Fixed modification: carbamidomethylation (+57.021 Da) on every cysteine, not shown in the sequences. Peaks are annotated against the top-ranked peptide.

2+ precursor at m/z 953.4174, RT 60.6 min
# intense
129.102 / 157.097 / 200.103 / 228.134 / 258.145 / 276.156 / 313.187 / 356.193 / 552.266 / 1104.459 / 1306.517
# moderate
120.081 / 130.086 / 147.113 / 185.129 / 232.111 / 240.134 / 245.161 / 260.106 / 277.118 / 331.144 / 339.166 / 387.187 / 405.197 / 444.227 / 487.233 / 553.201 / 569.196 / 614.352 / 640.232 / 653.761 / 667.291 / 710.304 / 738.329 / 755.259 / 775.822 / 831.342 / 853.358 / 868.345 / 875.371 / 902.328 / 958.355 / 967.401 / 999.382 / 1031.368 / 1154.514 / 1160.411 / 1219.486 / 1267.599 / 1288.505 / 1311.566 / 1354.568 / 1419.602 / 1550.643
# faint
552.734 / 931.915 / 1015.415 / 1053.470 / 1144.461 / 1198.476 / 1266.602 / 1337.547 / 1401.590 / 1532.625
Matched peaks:
mz,ion
147.11,y1 +K
276.16,y2 +E
405.20,y3 +E
552.27,y4 +F
667.29,y5 +D
738.33,y6 +A
853.36,y7 +D
967.40,y8 +N
1104.46,y9 +H
552.73,y9^2
1219.49,y10 +D
1306.52,y11 +S
653.76,y11^2
1419.60,y12 +I
710.30,y12^2
1550.64,y13 +M
775.82,y13^2
875.37,y15^2 +AQ
157.10,b1 +[+43.0058]-L
228.13,b2 +A
356.19,b3 +Q
487.23,b4 +M
1053.47,b9
1354.57,b12 +DAD
130.09,y1-NH3
258.15,y2-H2O
387.19,y3-H2O
1288.51,y11-H2O
1401.59,y12-H2O
1532.63,y13-H2O
831.34,y14-NH3^2
339.17,b3-NH3
1337.55,b12-NH3
129.10,a1
200.10,internal AQ
232.11,internal QM-CO
260.11,internal QM
277.12,internal FE
331.14,internal AQM
444.23,internal AQMI
120.08,Imm-F
Top hit: [+43.0058]-LAQMISDHNDADFEEK (prob. 99%)
Modifications: carbamylation on the N-terminus
Order not shown by the fragments: none

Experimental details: Organism: Homo sapiens. Conditions of this sample: clinical group: histologically normal; time: adult; material: CD4+ T cells; extract: basic reversed-phase peptide fractionation; method: basic reversed-phase fractionation, LTQ Orbitrap Elite; fraction: 14. Digestion: trypsin. Note that fragmentation was by HCD.